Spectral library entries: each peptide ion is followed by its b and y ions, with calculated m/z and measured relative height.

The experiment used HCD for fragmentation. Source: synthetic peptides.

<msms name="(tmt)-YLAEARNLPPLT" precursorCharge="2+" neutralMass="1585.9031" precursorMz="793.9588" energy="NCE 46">
<peak_list>
  <Peak MZ="233.150" height="8" label="y2"/>
  <Peak MZ="330.202" height="29" label="y3"/>
  <Peak MZ="393.234" height="83" label="b1"/>
  <Peak MZ="427.255" height="69" label="y4"/>
  <Peak MZ="467.271" height="35" label="b6(2+)"/>
  <Peak MZ="506.318" height="69" label="b2"/>
  <Peak MZ="524.293" height="26" label="b7(2+)"/>
  <Peak MZ="541.304" height="9" label="y10(2+)"/>
  <Peak MZ="577.355" height="68" label="b3"/>
  <Peak MZ="580.835" height="3" label="b8(2+)"/>
  <Peak MZ="629.361" height="4" label="b9(2+)"/>
  <Peak MZ="706.397" height="100" label="b4"/>
  <Peak MZ="777.434" height="34" label="b5"/>
  <Peak MZ="881.520" height="10" label="y8"/>
  <Peak MZ="933.536" height="6" label="b6"/>
  <Peak MZ="1047.578" height="7" label="b7"/>
  <Peak MZ="1081.600" height="3" label="y10"/>
  <Peak MZ="1194.684" height="3" label="y11"/>
</peak_list>
</msms>

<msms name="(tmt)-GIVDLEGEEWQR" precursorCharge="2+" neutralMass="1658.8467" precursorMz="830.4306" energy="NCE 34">
<peak_list>
  <Peak MZ="175.119" height="41" label="y1"/>
  <Peak MZ="287.192" height="36" label="b1"/>
  <Peak MZ="303.178" height="7" label="y2"/>
  <Peak MZ="400.276" height="48" label="b2"/>
  <Peak MZ="489.257" height="35" label="y3"/>
  <Peak MZ="499.344" height="24" label="b3"/>
  <Peak MZ="614.371" height="100" label="b4"/>
  <Peak MZ="618.299" height="24" label="y4"/>
  <Peak MZ="727.455" height="19" label="b5"/>
  <Peak MZ="747.342" height="3" label="y5"/>
  <Peak MZ="804.363" height="36" label="y6"/>
  <Peak MZ="856.498" height="31" label="b6"/>
  <Peak MZ="913.519" height="11" label="b7"/>
  <Peak MZ="933.406" height="9" label="y7"/>
  <Peak MZ="1042.562" height="19" label="b8"/>
  <Peak MZ="1046.490" height="44" label="y8"/>
  <Peak MZ="1161.517" height="10" label="y9"/>
  <Peak MZ="1171.604" height="20" label="b9"/>
  <Peak MZ="1260.585" height="13" label="y10"/>
  <Peak MZ="1357.684" height="2" label="b10"/>
  <Peak MZ="1373.670" height="2" label="y11"/>
  <Peak MZ="1485.742" height="3" label="b11"/>
</peak_list>
</msms>

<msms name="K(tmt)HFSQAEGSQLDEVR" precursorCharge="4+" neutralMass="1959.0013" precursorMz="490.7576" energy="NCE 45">
<peak_list>
  <Peak MZ="175.119" height="68" label="y1"/>
  <Peak MZ="248.166" height="100" label="b2(2+)"/>
  <Peak MZ="274.187" height="81" label="y2"/>
  <Peak MZ="321.700" height="77" label="b3(2+)"/>
  <Peak MZ="365.216" height="43" label="b4(2+)"/>
  <Peak MZ="403.230" height="41" label="y3"/>
  <Peak MZ="429.245" height="33" label="b5(2+)"/>
  <Peak MZ="464.764" height="23" label="b6(2+)"/>
  <Peak MZ="495.324" height="85" label="b2"/>
  <Peak MZ="518.257" height="63" label="y4"/>
  <Peak MZ="529.285" height="5" label="b7(2+)"/>
  <Peak MZ="557.796" height="4" label="b8(2+)"/>
  <Peak MZ="631.341" height="34" label="y5"/>
  <Peak MZ="642.393" height="12" label="b3"/>
  <Peak MZ="729.424" height="8" label="b4"/>
  <Peak MZ="759.400" height="4" label="y6"/>
  <Peak MZ="857.483" height="3" label="b5"/>
</peak_list>
</msms>

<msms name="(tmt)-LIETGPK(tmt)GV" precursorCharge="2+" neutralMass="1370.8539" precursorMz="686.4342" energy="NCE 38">
<peak_list>
  <Peak MZ="343.254" height="21" label="b1"/>
  <Peak MZ="456.338" height="9" label="b2"/>
  <Peak MZ="532.366" height="1" label="y3"/>
  <Peak MZ="585.381" height="11" label="b3"/>
  <Peak MZ="599.384" height="4" label="b7(2+)"/>
  <Peak MZ="627.895" height="2" label="b8(2+)"/>
  <Peak MZ="629.418" height="6" label="y4"/>
  <Peak MZ="686.429" height="100" label="b4"/>
  <Peak MZ="743.450" height="4" label="b5"/>
  <Peak MZ="787.488" height="6" label="y6"/>
  <Peak MZ="916.530" height="5" label="y7"/>
  <Peak MZ="1029.614" height="5" label="y8"/>
</peak_list>
</msms>

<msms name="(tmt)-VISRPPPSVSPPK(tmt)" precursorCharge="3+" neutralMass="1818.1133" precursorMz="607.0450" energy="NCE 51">
<peak_list>
  <Peak MZ="237.168" height="4" label="y2(2+)"/>
  <Peak MZ="285.694" height="7" label="y3(2+)"/>
  <Peak MZ="329.239" height="100" label="b1"/>
  <Peak MZ="343.232" height="4" label="b4(2+)"/>
  <Peak MZ="376.276" height="78" label="y1"/>
  <Peak MZ="391.758" height="3" label="b5(2+)"/>
  <Peak MZ="442.323" height="68" label="b2"/>
  <Peak MZ="473.328" height="87" label="y2"/>
  <Peak MZ="488.811" height="2" label="b7(2+)"/>
  <Peak MZ="529.355" height="26" label="b3"/>
  <Peak MZ="532.327" height="9" label="b8(2+)"/>
  <Peak MZ="570.381" height="48" label="y3"/>
  <Peak MZ="657.413" height="20" label="y4"/>
  <Peak MZ="685.456" height="11" label="b4"/>
  <Peak MZ="756.482" height="2" label="y5"/>
  <Peak MZ="843.514" height="2" label="y6"/>
  <Peak MZ="940.567" height="3" label="y7"/>
  <Peak MZ="1037.619" height="2" label="y8"/>
  <Peak MZ="1063.646" height="3" label="b8"/>
  <Peak MZ="1162.715" height="2" label="b9"/>
</peak_list>
</msms>

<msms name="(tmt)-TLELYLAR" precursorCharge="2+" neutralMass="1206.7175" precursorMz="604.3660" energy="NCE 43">
<peak_list>
  <Peak MZ="175.119" height="100" label="y1"/>
  <Peak MZ="246.156" height="11" label="y2"/>
  <Peak MZ="331.218" height="27" label="b1"/>
  <Peak MZ="359.240" height="8" label="y3"/>
  <Peak MZ="439.261" height="2" label="y7(2+)"/>
  <Peak MZ="444.302" height="21" label="b2"/>
  <Peak MZ="522.303" height="8" label="y4"/>
  <Peak MZ="573.345" height="96" label="b3"/>
  <Peak MZ="635.388" height="32" label="y5"/>
  <Peak MZ="686.429" height="86" label="b4"/>
  <Peak MZ="764.430" height="10" label="y6"/>
  <Peak MZ="849.492" height="41" label="b5"/>
  <Peak MZ="877.514" height="12" label="y7"/>
  <Peak MZ="962.576" height="7" label="b6"/>
</peak_list>
</msms>

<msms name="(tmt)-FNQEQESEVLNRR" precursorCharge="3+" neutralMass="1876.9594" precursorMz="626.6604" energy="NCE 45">
<peak_list>
  <Peak MZ="166.114" height="2" label="y2(2+)"/>
  <Peak MZ="175.119" height="100" label="y1"/>
  <Peak MZ="223.135" height="1" label="y3(2+)"/>
  <Peak MZ="279.677" height="5" label="y4(2+)"/>
  <Peak MZ="329.211" height="20" label="y5(2+)"/>
  <Peak MZ="331.220" height="6" label="y2"/>
  <Peak MZ="377.239" height="68" label="b1"/>
  <Peak MZ="393.733" height="2" label="y6(2+)"/>
  <Peak MZ="437.249" height="14" label="y7(2+)"/>
  <Peak MZ="445.263" height="5" label="y3"/>
  <Peak MZ="491.282" height="97" label="b2"/>
  <Peak MZ="501.770" height="2" label="y8(2+)"/>
  <Peak MZ="565.799" height="5" label="y9(2+)"/>
  <Peak MZ="619.340" height="79" label="b3"/>
  <Peak MZ="657.415" height="6" label="y5"/>
  <Peak MZ="694.350" height="1" label="y11(2+)"/>
  <Peak MZ="748.383" height="55" label="b4"/>
  <Peak MZ="786.458" height="2" label="y6"/>
  <Peak MZ="873.490" height="7" label="y7"/>
  <Peak MZ="876.441" height="17" label="b5"/>
  <Peak MZ="1002.533" height="2" label="y8"/>
  <Peak MZ="1005.484" height="7" label="b6"/>
  <Peak MZ="1092.516" height="4" label="b7"/>
  <Peak MZ="1130.591" height="1" label="y9"/>
  <Peak MZ="1221.558" height="3" label="b8"/>
  <Peak MZ="1259.634" height="1" label="y10"/>
</peak_list>
</msms>

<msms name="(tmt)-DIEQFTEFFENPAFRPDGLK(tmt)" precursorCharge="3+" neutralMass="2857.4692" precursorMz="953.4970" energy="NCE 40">
<peak_list>
  <Peak MZ="345.197" height="100" label="b1"/>
  <Peak MZ="376.276" height="39" label="y1"/>
  <Peak MZ="379.734" height="2" label="y5(2+)"/>
  <Peak MZ="457.785" height="2" label="y6(2+)"/>
  <Peak MZ="458.281" height="31" label="b2"/>
  <Peak MZ="489.360" height="9" label="y2"/>
  <Peak MZ="546.381" height="65" label="y3"/>
  <Peak MZ="587.324" height="59" label="b3"/>
  <Peak MZ="615.364" height="14" label="y9(2+)"/>
  <Peak MZ="661.408" height="6" label="y4"/>
  <Peak MZ="672.385" height="17" label="y10(2+)"/>
  <Peak MZ="715.382" height="60" label="b4"/>
  <Peak MZ="758.461" height="43" label="y5"/>
  <Peak MZ="810.441" height="6" label="y12(2+)"/>
  <Peak MZ="862.451" height="26" label="b5"/>
  <Peak MZ="883.975" height="8" label="y13(2+)"/>
  <Peak MZ="948.496" height="3" label="y14(2+)"/>
  <Peak MZ="963.498" height="11" label="b6"/>
  <Peak MZ="999.020" height="5" label="y15(2+)"/>
  <Peak MZ="1051.015" height="2" label="b15(2+)"/>
  <Peak MZ="1061.630" height="3" label="y7"/>
  <Peak MZ="1072.554" height="7" label="y16(2+)"/>
  <Peak MZ="1092.541" height="28" label="b7"/>
  <Peak MZ="1132.668" height="2" label="y8"/>
  <Peak MZ="1136.584" height="2" label="y17(2+)"/>
  <Peak MZ="1157.055" height="8" label="b17(2+)"/>
  <Peak MZ="1201.105" height="2" label="y18(2+)"/>
  <Peak MZ="1229.720" height="12" label="y9"/>
  <Peak MZ="1239.609" height="12" label="b8"/>
  <Peak MZ="1257.647" height="1" label="y19(2+)"/>
  <Peak MZ="1343.763" height="6" label="y10"/>
  <Peak MZ="1386.678" height="5" label="b9"/>
  <Peak MZ="1515.720" height="4" label="b10"/>
  <Peak MZ="1629.763" height="2" label="b11"/>
  <Peak MZ="1766.943" height="2" label="y13"/>
  <Peak MZ="1895.985" height="2" label="y14"/>
</peak_list>
</msms>

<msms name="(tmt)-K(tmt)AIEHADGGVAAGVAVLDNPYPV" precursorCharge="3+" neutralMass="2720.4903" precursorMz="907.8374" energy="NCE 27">
<peak_list>
  <Peak MZ="215.139" height="100" label="y2"/>
  <Peak MZ="378.202" height="2" label="y3"/>
  <Peak MZ="475.255" height="10" label="y4"/>
  <Peak MZ="519.329" height="3" label="b5(2+)"/>
  <Peak MZ="554.848" height="2" label="b6(2+)"/>
  <Peak MZ="587.428" height="1" label="b1"/>
  <Peak MZ="589.298" height="2" label="y5"/>
  <Peak MZ="612.361" height="6" label="b7(2+)"/>
  <Peak MZ="669.383" height="4" label="b9(2+)"/>
  <Peak MZ="718.917" height="15" label="b10(2+)"/>
  <Peak MZ="754.435" height="21" label="b11(2+)"/>
  <Peak MZ="771.549" height="2" label="b3"/>
  <Peak MZ="789.954" height="19" label="b12(2+)"/>
  <Peak MZ="818.465" height="32" label="b13(2+)"/>
  <Peak MZ="867.999" height="46" label="b14(2+)"/>
  <Peak MZ="900.592" height="3" label="b4"/>
  <Peak MZ="903.517" height="72" label="b15(2+)"/>
  <Peak MZ="953.052" height="46" label="b16(2+)"/>
  <Peak MZ="1009.594" height="12" label="b17(2+)"/>
  <Peak MZ="1037.651" height="2" label="b5"/>
  <Peak MZ="1067.107" height="31" label="b18(2+)"/>
  <Peak MZ="1124.129" height="47" label="b19(2+)"/>
  <Peak MZ="1172.655" height="6" label="b20(2+)"/>
  <Peak MZ="1223.715" height="6" label="b7"/>
  <Peak MZ="1254.187" height="19" label="b21(2+)"/>
</peak_list>
</msms>

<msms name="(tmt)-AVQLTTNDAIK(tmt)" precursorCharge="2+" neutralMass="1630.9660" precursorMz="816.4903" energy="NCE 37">
<peak_list>
  <Peak MZ="301.207" height="100" label="b1"/>
  <Peak MZ="376.276" height="88" label="y1"/>
  <Peak MZ="400.276" height="67" label="b2"/>
  <Peak MZ="489.360" height="25" label="y2"/>
  <Peak MZ="528.334" height="90" label="b3"/>
  <Peak MZ="560.397" height="69" label="y3"/>
  <Peak MZ="641.418" height="41" label="b4"/>
  <Peak MZ="675.424" height="14" label="y4"/>
  <Peak MZ="742.466" height="22" label="b5"/>
  <Peak MZ="789.467" height="17" label="y5"/>
  <Peak MZ="843.514" height="8" label="b6"/>
  <Peak MZ="890.514" height="17" label="y6"/>
  <Peak MZ="957.557" height="9" label="b7"/>
  <Peak MZ="991.562" height="24" label="y7"/>
  <Peak MZ="1072.584" height="39" label="b8"/>
  <Peak MZ="1104.646" height="16" label="y8"/>
  <Peak MZ="1143.621" height="16" label="b9"/>
  <Peak MZ="1232.705" height="9" label="y9"/>
  <Peak MZ="1256.705" height="9" label="b10"/>
  <Peak MZ="1331.773" height="6" label="y10"/>
</peak_list>
</msms>

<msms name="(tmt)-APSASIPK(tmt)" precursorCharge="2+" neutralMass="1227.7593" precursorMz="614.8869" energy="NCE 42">
<peak_list>
  <Peak MZ="301.207" height="43" label="b1"/>
  <Peak MZ="376.276" height="9" label="y1"/>
  <Peak MZ="398.260" height="1" label="b2"/>
  <Peak MZ="473.328" height="100" label="y2"/>
  <Peak MZ="485.292" height="4" label="b3"/>
  <Peak MZ="556.329" height="7" label="b4"/>
  <Peak MZ="586.413" height="5" label="y3"/>
  <Peak MZ="643.361" height="27" label="b5"/>
  <Peak MZ="673.445" height="4" label="y4"/>
  <Peak MZ="744.482" height="2" label="y5"/>
  <Peak MZ="756.445" height="10" label="b6"/>
  <Peak MZ="831.514" height="3" label="y6"/>
  <Peak MZ="928.567" height="11" label="y7"/>
</peak_list>
</msms>